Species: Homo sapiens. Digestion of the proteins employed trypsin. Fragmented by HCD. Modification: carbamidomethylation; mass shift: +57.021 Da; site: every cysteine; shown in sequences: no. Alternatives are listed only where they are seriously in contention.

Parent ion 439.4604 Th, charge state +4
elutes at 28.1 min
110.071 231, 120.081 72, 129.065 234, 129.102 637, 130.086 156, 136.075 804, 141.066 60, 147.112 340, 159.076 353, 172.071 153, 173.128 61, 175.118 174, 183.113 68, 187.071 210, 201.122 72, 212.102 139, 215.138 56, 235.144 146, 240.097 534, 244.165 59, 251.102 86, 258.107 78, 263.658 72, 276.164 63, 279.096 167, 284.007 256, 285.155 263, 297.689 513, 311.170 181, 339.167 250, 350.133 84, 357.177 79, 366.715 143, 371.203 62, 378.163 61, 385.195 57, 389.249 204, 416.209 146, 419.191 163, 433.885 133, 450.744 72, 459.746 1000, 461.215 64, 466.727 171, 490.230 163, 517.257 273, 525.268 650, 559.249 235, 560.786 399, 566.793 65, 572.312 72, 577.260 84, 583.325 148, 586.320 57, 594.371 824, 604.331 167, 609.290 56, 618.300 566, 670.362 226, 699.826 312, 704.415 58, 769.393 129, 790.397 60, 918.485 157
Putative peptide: EQVYDAMGEKEEAKK
Chance of being right: 0.99
Modifications: none
Calculated mass: 1753.8193 Da
Bonds covered: 9 of 14
Protein match: Nuclear autoantigenic sperm protein (NASP, P49321)
Species: Homo sapiens
Annotated peaks:
- y1-18, 129.102
- y1-17, 130.086
- immonium Y, 136.075
- y1, 147.112
- int(DA-28), 159.076
- int(DA), 187.071
- b2-18, 240.097
- int(YD-28), 251.102
- b2, 258.107
- int(YD), 279.096
- b3-18, 339.167
- int(YDA), 350.133
- b3, 357.177
- y6^2, 366.715
- int(VYD), 378.163
- y8-18^2, 450.744
- y8^2, 459.746
- y9^2, 525.268
- y10^2, 560.786
- y5-18, 586.320
- y5, 604.331
- y11-18^2, 609.290
- y11^2, 618.300
- y12^2, 699.826
- y8, 918.485